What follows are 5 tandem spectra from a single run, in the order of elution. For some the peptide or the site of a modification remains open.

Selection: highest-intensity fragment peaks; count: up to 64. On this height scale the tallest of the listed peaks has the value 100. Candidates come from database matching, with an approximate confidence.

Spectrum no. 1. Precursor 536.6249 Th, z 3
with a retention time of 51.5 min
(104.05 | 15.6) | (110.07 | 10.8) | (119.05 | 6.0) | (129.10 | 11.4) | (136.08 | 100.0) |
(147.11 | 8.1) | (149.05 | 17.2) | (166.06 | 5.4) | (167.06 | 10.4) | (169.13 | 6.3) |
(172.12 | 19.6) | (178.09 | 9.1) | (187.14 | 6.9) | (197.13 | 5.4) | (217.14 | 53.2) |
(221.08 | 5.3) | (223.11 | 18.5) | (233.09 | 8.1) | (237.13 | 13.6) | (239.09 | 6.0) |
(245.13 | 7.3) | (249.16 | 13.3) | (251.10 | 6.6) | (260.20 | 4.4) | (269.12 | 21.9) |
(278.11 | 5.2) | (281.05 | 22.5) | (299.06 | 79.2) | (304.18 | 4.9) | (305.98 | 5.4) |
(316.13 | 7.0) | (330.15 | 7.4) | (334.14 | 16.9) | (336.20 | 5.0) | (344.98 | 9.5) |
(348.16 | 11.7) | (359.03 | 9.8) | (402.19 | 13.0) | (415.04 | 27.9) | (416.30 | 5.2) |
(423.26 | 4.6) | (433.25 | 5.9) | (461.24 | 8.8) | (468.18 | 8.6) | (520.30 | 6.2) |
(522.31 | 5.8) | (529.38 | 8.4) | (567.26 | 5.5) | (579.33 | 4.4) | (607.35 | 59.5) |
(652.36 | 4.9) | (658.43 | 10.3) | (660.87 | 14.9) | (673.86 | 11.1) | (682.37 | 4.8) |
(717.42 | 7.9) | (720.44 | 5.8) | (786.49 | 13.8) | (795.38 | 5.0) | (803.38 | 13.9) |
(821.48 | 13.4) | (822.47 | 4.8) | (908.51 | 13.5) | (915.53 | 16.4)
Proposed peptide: no reliable match

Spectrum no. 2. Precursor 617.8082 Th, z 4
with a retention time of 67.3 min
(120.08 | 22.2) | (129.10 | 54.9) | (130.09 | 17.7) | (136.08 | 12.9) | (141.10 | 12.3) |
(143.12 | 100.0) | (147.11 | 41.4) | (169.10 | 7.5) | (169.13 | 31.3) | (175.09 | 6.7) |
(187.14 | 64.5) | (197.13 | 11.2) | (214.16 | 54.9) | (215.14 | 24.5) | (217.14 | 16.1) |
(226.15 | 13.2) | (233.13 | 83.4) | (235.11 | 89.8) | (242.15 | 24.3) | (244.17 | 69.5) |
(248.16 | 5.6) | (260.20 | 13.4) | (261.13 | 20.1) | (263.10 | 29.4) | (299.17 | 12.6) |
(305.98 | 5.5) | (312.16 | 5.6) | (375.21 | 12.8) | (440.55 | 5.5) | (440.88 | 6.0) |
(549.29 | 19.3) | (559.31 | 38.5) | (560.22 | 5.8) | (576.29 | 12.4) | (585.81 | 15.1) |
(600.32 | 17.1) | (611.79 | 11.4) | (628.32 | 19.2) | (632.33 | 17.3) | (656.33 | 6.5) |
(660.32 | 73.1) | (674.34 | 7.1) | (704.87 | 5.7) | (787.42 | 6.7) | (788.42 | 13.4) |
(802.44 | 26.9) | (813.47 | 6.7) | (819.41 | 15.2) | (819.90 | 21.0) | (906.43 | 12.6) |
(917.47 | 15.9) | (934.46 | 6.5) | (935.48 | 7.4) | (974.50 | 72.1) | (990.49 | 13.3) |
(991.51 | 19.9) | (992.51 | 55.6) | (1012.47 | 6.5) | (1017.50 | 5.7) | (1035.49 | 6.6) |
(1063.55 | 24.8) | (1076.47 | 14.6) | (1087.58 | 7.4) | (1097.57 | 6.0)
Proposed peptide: DFVSKELDTLPAEM[Oxidation]DKTGVMPK via the M+1 peak, high
Elemental formula: C107H175N25O37S2
Calculated monoisotopic mass: 2466.2022 Da
Order taken from the database: D1-F2, V3-D8, E13-V19
Ion assignments:
(120.08 | 22.2) "imm. F" | (129.10 | 54.9) "y1-H2O" | (130.09 | 17.7) "y1-NH3" | (136.08 | 12.9) "n/a" | (141.10 | 12.3) "n/a" |
(143.12 | 100.0) "n/a" | (147.11 | 41.4) "y1" | (169.10 | 7.5) "n/a" | (169.13 | 31.3) "n/a" | (175.09 | 6.7) "n/a" |
(187.14 | 64.5) "n/a" | (197.13 | 11.2) "n/a" | (214.16 | 54.9) "n/a" | (215.14 | 24.5) "n/a" | (217.14 | 16.1) "n/a" |
(226.15 | 13.2) "y2-H2O" | (233.13 | 83.4) "n/a" | (235.11 | 89.8) "a2" | (242.15 | 24.3) "n/a" | (244.17 | 69.5) "y2" |
(248.16 | 5.6) "n/a" | (260.20 | 13.4) "n/a" | (261.13 | 20.1) "n/a" | (263.10 | 29.4) "b2" | (299.17 | 12.6) "n/a" |
(305.98 | 5.5) "n/a" | (312.16 | 5.6) "n/a" | (375.21 | 12.8) "y3" | (440.55 | 5.5) "y12^3" | (440.88 | 6.0) "n/a" |
(549.29 | 19.3) "n/a" | (559.31 | 38.5) "n/a" | (560.22 | 5.8) "n/a" | (576.29 | 12.4) "y10^2" | (585.81 | 15.1) "n/a" |
(600.32 | 17.1) "n/a" | (611.79 | 11.4) "y11^2" | (628.32 | 19.2) "y12-CH4SO^2" | (632.33 | 17.3) "n/a" | (656.33 | 6.5) "n/a" |
(660.32 | 73.1) "y12^2" | (674.34 | 7.1) "n/a" | (704.87 | 5.7) "n/a" | (787.42 | 6.7) "n/a" | (788.42 | 13.4) "n/a" |
(802.44 | 26.9) "n/a" | (813.47 | 6.7) "n/a" | (819.41 | 15.2) "n/a" | (819.90 | 21.0) "n/a" | (906.43 | 12.6) "n/a" |
(917.47 | 15.9) "n/a" | (934.46 | 6.5) "b8" | (935.48 | 7.4) "n/a" | (974.50 | 72.1) "n/a" | (990.49 | 13.3) "n/a" |
(991.51 | 19.9) "n/a" | (992.51 | 55.6) "n/a" | (1012.47 | 6.5) "n/a" | (1017.50 | 5.7) "b9-H2O" | (1035.49 | 6.6) "b9" |
(1063.55 | 24.8) "n/a" | (1076.47 | 14.6) "n/a" | (1087.58 | 7.4) "n/a" | (1097.57 | 6.0) "n/a"

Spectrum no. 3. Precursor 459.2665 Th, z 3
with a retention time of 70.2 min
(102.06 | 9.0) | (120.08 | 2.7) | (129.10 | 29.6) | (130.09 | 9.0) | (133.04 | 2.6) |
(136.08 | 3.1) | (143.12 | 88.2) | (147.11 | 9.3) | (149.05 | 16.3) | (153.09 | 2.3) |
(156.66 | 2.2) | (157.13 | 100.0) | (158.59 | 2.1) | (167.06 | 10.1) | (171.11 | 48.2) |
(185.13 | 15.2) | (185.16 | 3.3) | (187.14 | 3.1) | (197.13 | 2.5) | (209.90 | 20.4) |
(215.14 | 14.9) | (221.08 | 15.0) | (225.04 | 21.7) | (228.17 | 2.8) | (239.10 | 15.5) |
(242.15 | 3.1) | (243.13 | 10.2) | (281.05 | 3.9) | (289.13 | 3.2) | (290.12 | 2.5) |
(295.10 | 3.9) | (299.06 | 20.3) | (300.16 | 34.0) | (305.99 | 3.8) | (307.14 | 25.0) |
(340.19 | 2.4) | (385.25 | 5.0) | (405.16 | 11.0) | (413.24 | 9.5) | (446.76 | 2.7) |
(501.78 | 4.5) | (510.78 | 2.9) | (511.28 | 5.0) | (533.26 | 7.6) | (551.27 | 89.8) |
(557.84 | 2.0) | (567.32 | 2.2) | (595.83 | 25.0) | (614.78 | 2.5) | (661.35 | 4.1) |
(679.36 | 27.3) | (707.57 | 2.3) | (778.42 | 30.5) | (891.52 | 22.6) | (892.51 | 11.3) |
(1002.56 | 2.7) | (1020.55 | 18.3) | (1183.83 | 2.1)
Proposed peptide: ALGLEIVKPFC[Carbamidomethyl]K via the M+1 peak, very high
Elemental formula: C64H107N15O16S
Calculated monoisotopic mass: 1373.7741 Da
Order taken from the database: A1-L2, P9-F10
Ion assignments:
(102.06 | 9.0) "imm. E" | (120.08 | 2.7) "imm. F" | (129.10 | 29.6) "y1-H2O" | (130.09 | 9.0) "y1-NH3" | (133.04 | 2.6) "imm. C(cam)" |
(136.08 | 3.1) "n/a" | (143.12 | 88.2) "LG-CO internal" | (147.11 | 9.3) "y1" | (149.05 | 16.3) "n/a" | (153.09 | 2.3) "n/a" |
(156.66 | 2.2) "n/a" | (157.13 | 100.0) "a2" | (158.59 | 2.1) "n/a" | (167.06 | 10.1) "n/a" | (171.11 | 48.2) "LG internal" |
(185.13 | 15.2) "b2" | (185.16 | 3.3) "n/a" | (187.14 | 3.1) "n/a" | (197.13 | 2.5) "n/a" | (209.90 | 20.4) "n/a" |
(215.14 | 14.9) "LE-CO internal" | (221.08 | 15.0) "n/a" | (225.04 | 21.7) "n/a" | (228.17 | 2.8) "VK internal" | (239.10 | 15.5) "n/a" |
(242.15 | 3.1) "b3" | (243.13 | 10.2) "LE internal" | (281.05 | 3.9) "n/a" | (289.13 | 3.2) "y2-H2O" | (290.12 | 2.5) "y2-NH3" |
(295.10 | 3.9) "n/a" | (299.06 | 20.3) "n/a" | (300.16 | 34.0) "GLE internal" | (305.99 | 3.8) "n/a" | (307.14 | 25.0) "y2" |
(340.19 | 2.4) "y5^2" | (385.25 | 5.0) "n/a" | (405.16 | 11.0) "PFC[Carbamidomethyl] internal" | (413.24 | 9.5) "LGLE internal" | (446.76 | 2.7) "n/a" |
(501.78 | 4.5) "y8-H2O^2" | (510.78 | 2.9) "y8^2" | (511.28 | 5.0) "y8^2 M+1" | (533.26 | 7.6) "n/a" | (551.27 | 89.8) "y4" |
(557.84 | 2.0) "n/a" | (567.32 | 2.2) "y9^2" | (595.83 | 25.0) "y10^2" | (614.78 | 2.5) "n/a" | (661.35 | 4.1) "n/a" |
(679.36 | 27.3) "y5" | (707.57 | 2.3) "n/a" | (778.42 | 30.5) "y6" | (891.52 | 22.6) "y7" | (892.51 | 11.3) "n/a" |
(1002.56 | 2.7) "y8-H2O" | (1020.55 | 18.3) "y8" | (1183.83 | 2.1) "n/a"

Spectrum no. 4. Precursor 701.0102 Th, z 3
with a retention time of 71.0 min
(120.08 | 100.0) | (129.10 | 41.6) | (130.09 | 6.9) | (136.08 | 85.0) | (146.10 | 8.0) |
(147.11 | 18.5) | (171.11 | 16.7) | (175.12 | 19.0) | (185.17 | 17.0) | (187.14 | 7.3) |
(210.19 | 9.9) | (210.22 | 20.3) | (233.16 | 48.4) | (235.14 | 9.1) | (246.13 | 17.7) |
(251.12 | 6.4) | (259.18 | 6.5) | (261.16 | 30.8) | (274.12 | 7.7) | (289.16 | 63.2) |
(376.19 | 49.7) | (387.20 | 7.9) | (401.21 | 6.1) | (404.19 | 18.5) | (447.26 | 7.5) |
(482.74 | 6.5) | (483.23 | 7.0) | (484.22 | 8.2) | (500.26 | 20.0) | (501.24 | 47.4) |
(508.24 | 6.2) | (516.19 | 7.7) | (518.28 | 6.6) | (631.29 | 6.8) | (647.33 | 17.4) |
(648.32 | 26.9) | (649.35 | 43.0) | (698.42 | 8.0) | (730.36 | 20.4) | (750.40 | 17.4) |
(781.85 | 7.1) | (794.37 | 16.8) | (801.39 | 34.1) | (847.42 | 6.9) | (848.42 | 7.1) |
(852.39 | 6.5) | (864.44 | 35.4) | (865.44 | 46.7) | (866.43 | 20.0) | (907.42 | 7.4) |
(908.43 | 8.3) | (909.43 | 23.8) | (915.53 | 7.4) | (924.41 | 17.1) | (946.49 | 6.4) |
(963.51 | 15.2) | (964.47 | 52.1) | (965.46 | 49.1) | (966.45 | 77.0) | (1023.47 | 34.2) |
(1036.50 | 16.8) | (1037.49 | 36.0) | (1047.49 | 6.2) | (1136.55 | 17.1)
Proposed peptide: C[Carbamidomethyl]LDKNVAYVAGGGFFPN[Deamidated]GGR via the M+1 peak, high
Elemental formula: C93H138N26O28S
Calculated monoisotopic mass: 2098.9895 Da
Order taken from the database: D3-N5, G13-F14
Ion assignments:
(120.08 | 100.0) "imm. F" | (129.10 | 41.6) "n/a" | (130.09 | 6.9) "n/a" | (136.08 | 85.0) "imm. Y" | (146.10 | 8.0) "n/a" |
(147.11 | 18.5) "n/a" | (171.11 | 16.7) "VA internal" | (175.12 | 19.0) "y1" | (185.17 | 17.0) "n/a" | (187.14 | 7.3) "n/a" |
(210.19 | 9.9) "n/a" | (210.22 | 20.3) "n/a" | (233.16 | 48.4) "n/a" | (235.14 | 9.1) "n/a" | (246.13 | 17.7) "a2" |
(251.12 | 6.4) "y5^2" | (259.18 | 6.5) "n/a" | (261.16 | 30.8) "n/a" | (274.12 | 7.7) "b2" | (289.16 | 63.2) "y3" |
(376.19 | 49.7) "n/a" | (387.20 | 7.9) "n/a" | (401.21 | 6.1) "b7^2" | (404.19 | 18.5) "y4" | (447.26 | 7.5) "n/a" |
(482.74 | 6.5) "b8^2" | (483.23 | 7.0) "b8^2 M+1" | (484.22 | 8.2) "y5-NH3" | (500.26 | 20.0) "n/a" | (501.24 | 47.4) "y5" |
(508.24 | 6.2) "n/a" | (516.19 | 7.7) "n/a" | (518.28 | 6.6) "n/a" | (631.29 | 6.8) "b5" | (647.33 | 17.4) "y19^3" |
(648.32 | 26.9) "y6" | (649.35 | 43.0) "n/a" | (698.42 | 8.0) "n/a" | (730.36 | 20.4) "b6" | (750.40 | 17.4) "n/a" |
(781.85 | 7.1) "n/a" | (794.37 | 16.8) "n/a" | (801.39 | 34.1) "b7" | (847.42 | 6.9) "n/a" | (848.42 | 7.1) "n/a" |
(852.39 | 6.5) "y8" | (864.44 | 35.4) "n/a" | (865.44 | 46.7) "n/a" | (866.43 | 20.0) "n/a" | (907.42 | 7.4) "n/a" |
(908.43 | 8.3) "n/a" | (909.43 | 23.8) "y9" | (915.53 | 7.4) "n/a" | (924.41 | 17.1) "n/a" | (946.49 | 6.4) "n/a" |
(963.51 | 15.2) "n/a" | (964.47 | 52.1) "b8" | (965.46 | 49.1) "n/a" | (966.45 | 77.0) "y10" | (1023.47 | 34.2) "n/a" |
(1036.50 | 16.8) "n/a" | (1037.49 | 36.0) "y11" | (1047.49 | 6.2) "n/a" | (1136.55 | 17.1) "y12"

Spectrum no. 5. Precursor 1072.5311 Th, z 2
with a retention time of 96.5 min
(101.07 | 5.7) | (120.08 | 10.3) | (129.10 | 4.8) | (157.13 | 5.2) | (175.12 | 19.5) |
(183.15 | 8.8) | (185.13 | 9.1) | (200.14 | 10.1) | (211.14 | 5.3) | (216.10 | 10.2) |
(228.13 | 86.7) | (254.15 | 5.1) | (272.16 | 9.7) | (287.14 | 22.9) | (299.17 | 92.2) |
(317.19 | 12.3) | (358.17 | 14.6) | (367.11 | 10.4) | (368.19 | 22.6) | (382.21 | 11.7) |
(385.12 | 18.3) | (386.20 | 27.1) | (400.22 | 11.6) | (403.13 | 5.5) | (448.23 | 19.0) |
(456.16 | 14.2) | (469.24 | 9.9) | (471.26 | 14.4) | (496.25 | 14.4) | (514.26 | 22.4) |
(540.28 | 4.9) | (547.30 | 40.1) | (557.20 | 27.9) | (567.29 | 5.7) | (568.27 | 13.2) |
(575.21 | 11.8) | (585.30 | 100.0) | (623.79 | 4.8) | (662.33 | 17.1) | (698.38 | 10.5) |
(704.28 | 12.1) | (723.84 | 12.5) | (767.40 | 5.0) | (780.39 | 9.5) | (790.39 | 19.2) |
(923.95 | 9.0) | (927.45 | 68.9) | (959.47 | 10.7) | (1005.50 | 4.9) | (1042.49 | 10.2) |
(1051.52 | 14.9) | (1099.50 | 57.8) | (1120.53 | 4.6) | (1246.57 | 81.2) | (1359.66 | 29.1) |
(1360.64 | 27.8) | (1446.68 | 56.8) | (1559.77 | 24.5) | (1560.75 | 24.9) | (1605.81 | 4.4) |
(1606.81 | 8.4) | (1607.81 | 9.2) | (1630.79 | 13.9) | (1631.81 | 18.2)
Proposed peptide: [Carbamyl]-ALASQALSIFGDHQDVMAAR, high
Elemental formula: C91H146N28O30S
Calculated monoisotopic mass: 2143.0480 Da
Order taken from the database: A1-L2
Ion assignments:
(101.07 | 5.7) "imm. Q" | (120.08 | 10.3) "imm. F" | (129.10 | 4.8) "n/a" | (157.13 | 5.2) "LA-CO internal" | (175.12 | 19.5) "y1" |
(183.15 | 8.8) "n/a" | (185.13 | 9.1) "LA internal" | (200.14 | 10.1) "a2" | (211.14 | 5.3) "n/a" | (216.10 | 10.2) "SQ internal" |
(228.13 | 86.7) "b2" | (254.15 | 5.1) "LAS-H2O internal" | (272.16 | 9.7) "LAS internal" | (287.14 | 22.9) "ASQ internal" | (299.17 | 92.2) "b3" |
(317.19 | 12.3) "y3" | (358.17 | 14.6) "ASQA internal" | (367.11 | 10.4) "n/a" | (368.19 | 22.6) "b4-H2O" | (382.21 | 11.7) "n/a" |
(385.12 | 18.3) "n/a" | (386.20 | 27.1) "b4" | (400.22 | 11.6) "LASQ internal" | (403.13 | 5.5) "n/a" | (448.23 | 19.0) "y4" |
(456.16 | 14.2) "n/a" | (469.24 | 9.9) "n/a" | (471.26 | 14.4) "n/a" | (496.25 | 14.4) "b5-H2O" | (514.26 | 22.4) "b5" |
(540.28 | 4.9) "n/a" | (547.30 | 40.1) "y5" | (557.20 | 27.9) "n/a" | (567.29 | 5.7) "b6-H2O" | (568.27 | 13.2) "b6-NH3" |
(575.21 | 11.8) "n/a" | (585.30 | 100.0) "b6" | (623.79 | 4.8) "y11^2" | (662.33 | 17.1) "y6" | (698.38 | 10.5) "b7" |
(704.28 | 12.1) "n/a" | (723.84 | 12.5) "y13^2" | (767.40 | 5.0) "b8-H2O" | (780.39 | 9.5) "y14^2" | (790.39 | 19.2) "y7" |
(923.95 | 9.0) "n/a" | (927.45 | 68.9) "y8" | (959.47 | 10.7) "n/a" | (1005.50 | 4.9) "n/a" | (1042.49 | 10.2) "y9" |
(1051.52 | 14.9) "n/a" | (1099.50 | 57.8) "y10" | (1120.53 | 4.6) "n/a" | (1246.57 | 81.2) "y11" | (1359.66 | 29.1) "y12" |
(1360.64 | 27.8) "n/a" | (1446.68 | 56.8) "y13" | (1559.77 | 24.5) "y14" | (1560.75 | 24.9) "n/a" | (1605.81 | 4.4) "n/a" |
(1606.81 | 8.4) "n/a" | (1607.81 | 9.2) "n/a" | (1630.79 | 13.9) "y15" | (1631.81 | 18.2) "n/a"

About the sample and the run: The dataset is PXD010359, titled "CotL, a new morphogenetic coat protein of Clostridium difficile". The sample was obtained from Clostridioides difficile 630. Sample details: strain: 630; material: spores; extract: total spore proteins, urea 8 M. The sample was digested using trypsin. MS instrument: Q Exactive HF | fragmentation: HCD.